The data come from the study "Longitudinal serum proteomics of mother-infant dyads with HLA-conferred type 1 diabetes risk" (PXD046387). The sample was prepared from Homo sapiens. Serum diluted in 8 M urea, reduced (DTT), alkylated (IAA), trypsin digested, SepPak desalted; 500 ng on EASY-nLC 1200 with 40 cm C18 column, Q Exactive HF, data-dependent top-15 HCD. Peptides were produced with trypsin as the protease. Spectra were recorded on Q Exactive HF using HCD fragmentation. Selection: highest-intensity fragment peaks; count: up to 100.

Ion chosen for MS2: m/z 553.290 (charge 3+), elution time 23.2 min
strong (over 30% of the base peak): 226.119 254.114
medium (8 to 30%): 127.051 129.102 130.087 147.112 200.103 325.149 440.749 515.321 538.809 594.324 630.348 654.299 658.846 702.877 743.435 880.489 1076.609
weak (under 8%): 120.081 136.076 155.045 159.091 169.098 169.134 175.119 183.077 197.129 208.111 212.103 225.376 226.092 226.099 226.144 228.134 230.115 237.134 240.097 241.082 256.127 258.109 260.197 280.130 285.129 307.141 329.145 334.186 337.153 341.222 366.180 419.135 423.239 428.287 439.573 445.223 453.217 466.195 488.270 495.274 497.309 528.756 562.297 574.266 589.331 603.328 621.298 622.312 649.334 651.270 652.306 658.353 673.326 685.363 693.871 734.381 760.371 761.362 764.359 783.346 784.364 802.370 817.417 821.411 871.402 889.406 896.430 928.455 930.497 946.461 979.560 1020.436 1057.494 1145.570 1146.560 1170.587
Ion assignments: 127.05 a2, 129.10 y1-H2O, 130.09 y1-NH3, 147.11 y1, 155.05 b2, 169.10 internal-PA, 169.13 internal-PV-CO, 197.13 internal-PV, 200.10 internal-AQ, 226.12 a3, 228.13 internal-GVA, 230.12 internal-QE-CO, 237.13 internal-VH, 240.10 internal-QE-H2O, 254.11 b3, 256.13 internal-SPA, 258.11 internal-QE, 260.20 y2, 307.14 b4-H2O, 325.15 b4, 329.15 internal-AQE, 334.19 internal-PVH, 366.18 internal-HLD, 428.29 y4, 440.75 y8(2+), 497.31 y5-H2O, 515.32 y5, 538.81 y10(2+), 562.30 internal-PVHLD, 594.32 y11-H2O(2+), 603.33 y11(2+), 630.35 y6, 649.33 internal-PVHLDS, 658.35 y12-H2O(2+), 658.85 y12-NH3(2+), 693.87 y13-H2O(2+), 702.88 y13(2+), 743.44 y7, 760.37 b8-H2O, 880.49 y8, 979.56 y9, 1076.61 y10
Rank 1: N[Ammonia-loss]GVAQEPVHLDSPAIK - 70%
Measured neutral mass: 1656.848 Da